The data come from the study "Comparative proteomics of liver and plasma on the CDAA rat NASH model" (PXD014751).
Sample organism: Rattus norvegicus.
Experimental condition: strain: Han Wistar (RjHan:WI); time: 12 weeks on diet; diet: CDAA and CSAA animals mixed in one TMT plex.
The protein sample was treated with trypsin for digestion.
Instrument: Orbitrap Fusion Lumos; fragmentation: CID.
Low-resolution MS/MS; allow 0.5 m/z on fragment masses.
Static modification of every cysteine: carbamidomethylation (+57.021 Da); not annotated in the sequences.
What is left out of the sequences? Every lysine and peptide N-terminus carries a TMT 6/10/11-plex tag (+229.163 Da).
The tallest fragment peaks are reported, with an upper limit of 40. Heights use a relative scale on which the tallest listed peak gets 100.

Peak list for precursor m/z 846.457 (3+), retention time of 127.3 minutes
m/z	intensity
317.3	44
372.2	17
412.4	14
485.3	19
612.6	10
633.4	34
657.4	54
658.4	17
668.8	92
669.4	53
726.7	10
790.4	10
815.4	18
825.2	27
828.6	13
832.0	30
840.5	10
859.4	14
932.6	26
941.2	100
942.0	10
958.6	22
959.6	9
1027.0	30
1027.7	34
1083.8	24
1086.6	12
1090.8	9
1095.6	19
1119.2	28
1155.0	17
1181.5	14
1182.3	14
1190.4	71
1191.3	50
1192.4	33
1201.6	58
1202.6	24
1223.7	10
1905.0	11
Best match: AAIGDTTVQDIQYSPDTRK, probability 99%
Modifications: only the fixed ones
Formula: C104[13C]8H183N27[15N]2O37
Backbone bonds with an ion: 12 of 18
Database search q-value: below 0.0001
Measured neutral mass: 2536.349 Da
Residues whose order the peaks leave open: G4-D5, S14-D16, T17-K19
Peak identities:
317.3  y_3^2+
372.2  b_2
485.3  b_3
612.6  y_8^2+
633.4  y_3
657.4  b_5
658.4  b_5 isotope
668.8  y_9^2+
726.7  y_10^2+
790.4  y_11^2+
859.4  b_7
932.6  y_6
941.2  y_14^2+
958.6  b_8
959.6  b_8 isotope
1027.0  y_16^2+
1083.8  y_17^2+
1086.6  b_9
1095.6  y_7
1119.2  y_18^2+
1201.6  b_10
1202.6  b_10 isotope
1223.7  y_8
1905.0  b_16